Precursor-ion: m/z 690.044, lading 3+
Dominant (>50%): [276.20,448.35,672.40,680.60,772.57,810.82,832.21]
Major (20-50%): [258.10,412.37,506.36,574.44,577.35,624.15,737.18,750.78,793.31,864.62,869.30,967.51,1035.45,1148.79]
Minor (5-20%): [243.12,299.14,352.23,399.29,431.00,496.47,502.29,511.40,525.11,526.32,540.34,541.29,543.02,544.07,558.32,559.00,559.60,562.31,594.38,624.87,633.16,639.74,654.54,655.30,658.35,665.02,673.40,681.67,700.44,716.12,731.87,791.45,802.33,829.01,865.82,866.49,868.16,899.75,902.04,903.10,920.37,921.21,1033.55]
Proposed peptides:
#1 INAIPKVDALIETLEGDEK	0.99
Mods: none
Chemical formula: C91H154N22O32
Theoretical neutral mass: 2067.1100 Da
Cleavages seen: 8 of 18
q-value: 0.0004
Organism: Acetobacterium wieringae
Peptide ends: one end was not made by the enzyme
Interpreted peaks: {"y2": 276.20, "y4": 448.35, "y5": 577.35, "y7": 791.45, "y9": 1033.55, "y15++": 829.01, "y17++": 921.21, "b4": 412.37, "b11": 1148.79, "b12++": 639.74, "b15++": 810.82, "y6-H2O": 672.40}

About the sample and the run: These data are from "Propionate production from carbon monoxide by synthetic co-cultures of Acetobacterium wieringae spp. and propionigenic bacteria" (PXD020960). Species listed for the study: Acetobacterium wieringae and Anaerotignum neopropionicum DSM 3847. Conditions of this sample: strain: Acetobacterium wieringae strain JM + Anaerotignum neopropionicum DSM 3847; material: cell pellet; treatment: carbon monoxide with 20 mM acetate; medium: basal medium with 1 mM formate, 0.1 g/L yeast extract, 20 mM acetate, CO/N2/CO2 (50:30:20) headspace; time: day 4; extract: SDS lysate, in-gel trypsin digest; fraction: gel slice 1. The peptides result from digestion with trypsin. Spectra were acquired by CID fragmentation; the instrument was LTQ Orbitrap. Low-resolution MS/MS; allow 0.5 m/z on fragment masses.